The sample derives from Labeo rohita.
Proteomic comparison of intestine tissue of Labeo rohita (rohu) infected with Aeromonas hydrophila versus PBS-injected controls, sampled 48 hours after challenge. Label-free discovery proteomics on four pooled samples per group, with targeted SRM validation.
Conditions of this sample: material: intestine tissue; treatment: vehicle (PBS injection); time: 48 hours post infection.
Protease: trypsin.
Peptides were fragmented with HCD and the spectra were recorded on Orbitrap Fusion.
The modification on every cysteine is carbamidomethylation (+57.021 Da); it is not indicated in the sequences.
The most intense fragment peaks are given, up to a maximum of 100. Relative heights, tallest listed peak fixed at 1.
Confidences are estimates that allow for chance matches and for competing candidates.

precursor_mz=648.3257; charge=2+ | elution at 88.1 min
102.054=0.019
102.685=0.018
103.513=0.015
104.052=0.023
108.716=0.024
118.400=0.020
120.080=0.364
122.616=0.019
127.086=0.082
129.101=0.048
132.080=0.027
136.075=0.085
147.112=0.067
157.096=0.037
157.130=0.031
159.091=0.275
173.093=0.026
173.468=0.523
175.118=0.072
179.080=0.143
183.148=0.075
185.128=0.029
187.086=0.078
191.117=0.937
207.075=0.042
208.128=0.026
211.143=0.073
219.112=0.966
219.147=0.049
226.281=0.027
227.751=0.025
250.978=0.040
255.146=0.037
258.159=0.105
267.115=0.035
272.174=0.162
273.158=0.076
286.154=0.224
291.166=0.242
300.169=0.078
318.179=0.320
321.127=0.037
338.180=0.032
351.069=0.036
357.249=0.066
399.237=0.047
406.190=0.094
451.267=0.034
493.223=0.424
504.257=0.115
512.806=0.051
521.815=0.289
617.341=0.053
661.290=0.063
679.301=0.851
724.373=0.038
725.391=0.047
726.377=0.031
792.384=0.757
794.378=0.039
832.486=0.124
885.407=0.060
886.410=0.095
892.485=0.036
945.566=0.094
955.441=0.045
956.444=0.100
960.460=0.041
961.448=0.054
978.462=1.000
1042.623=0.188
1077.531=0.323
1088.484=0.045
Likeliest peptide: AFVWLWSDGSK
Assignment confidence: near certain
Mods: none | Formula: C63H86N14O16 | Precursor mass error: +1.7 ppm | Share of listed intensity explained: 68% | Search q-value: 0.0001 | Precursor neutral mass: 1294.637 Da | Residues whose order the peaks leave open: A1-F2, G9-S10
What each peak is: 978.46 (y8), 219.11 (b2), 191.12 (a2), 679.30 (y6), 792.38 (y7), 493.22 (y5), 120.08 (imm. F), 1077.53 (y9), 318.18 (b3), 159.09 (imm. W), 291.17 (y3), 286.15 (int. VW), 504.26 (b4), 258.16 (int. VW-CO), 406.19 (y4), 300.17 (b3-H2O), 147.11 (y1), 661.29 (y6-H2O), 617.34 (b5), 129.10 (y1-H2O), 399.24 (int. VWL), 960.46 (y8-H2O)